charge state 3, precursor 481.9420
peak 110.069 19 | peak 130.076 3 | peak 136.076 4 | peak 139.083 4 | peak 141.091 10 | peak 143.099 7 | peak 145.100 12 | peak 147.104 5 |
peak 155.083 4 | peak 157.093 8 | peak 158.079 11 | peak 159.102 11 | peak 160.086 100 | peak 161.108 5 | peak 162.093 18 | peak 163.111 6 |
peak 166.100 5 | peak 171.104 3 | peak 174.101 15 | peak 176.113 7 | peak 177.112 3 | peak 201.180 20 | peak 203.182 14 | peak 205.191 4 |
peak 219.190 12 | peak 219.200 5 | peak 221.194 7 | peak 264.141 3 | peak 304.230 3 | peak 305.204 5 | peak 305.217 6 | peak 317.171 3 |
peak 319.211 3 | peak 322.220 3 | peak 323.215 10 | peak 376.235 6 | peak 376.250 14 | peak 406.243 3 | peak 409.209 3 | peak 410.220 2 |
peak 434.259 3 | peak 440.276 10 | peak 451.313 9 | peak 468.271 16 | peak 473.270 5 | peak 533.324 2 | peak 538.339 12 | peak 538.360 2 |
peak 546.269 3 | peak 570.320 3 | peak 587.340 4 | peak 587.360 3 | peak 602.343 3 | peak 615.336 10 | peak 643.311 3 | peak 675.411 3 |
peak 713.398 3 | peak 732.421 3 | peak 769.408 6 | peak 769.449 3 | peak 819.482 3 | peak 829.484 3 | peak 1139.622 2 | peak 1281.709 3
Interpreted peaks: y1 +K[+304.2054] (451.313), y2 +S (538.339), y3 +H (675.411), y4 +G (732.421), y5 +P (829.484), b1 +[+304.2054]-Y (468.271), b2 +F (615.336), b4 +PG (769.408), y5-18^2 (406.243), a1 (440.276), a2 (587.340), immonium H (110.069), immonium Y (136.076)
Possible sequences:
- [+304.2054]-YFPGHSK[+304.2054]: 0.99
Modifications: an iTRAQ 8-plex tag on the N-terminus and an iTRAQ 8-plex tag on K7 | Monoisotopic mass: 1442.8132 Da | Precursor error: -6.2 ppm | Residues the ladder does not order: none

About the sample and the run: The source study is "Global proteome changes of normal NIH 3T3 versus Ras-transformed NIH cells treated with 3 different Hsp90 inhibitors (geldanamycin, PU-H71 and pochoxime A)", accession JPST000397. Derived from Mus musculus. Conditions of this sample: material: cultured fibroblast cells; time: 24 h treatment; medium: DMEM with 10% fetal bovine serum; mixed in run: normal NIH-3T3 and Ras-transformed NIH-3T3 cells treated with vehicle (DMSO), geldanamycin, PU-H71 or pochoxime A. Digestion of the proteins employed trypsin. Measured on TripleTOF 5600.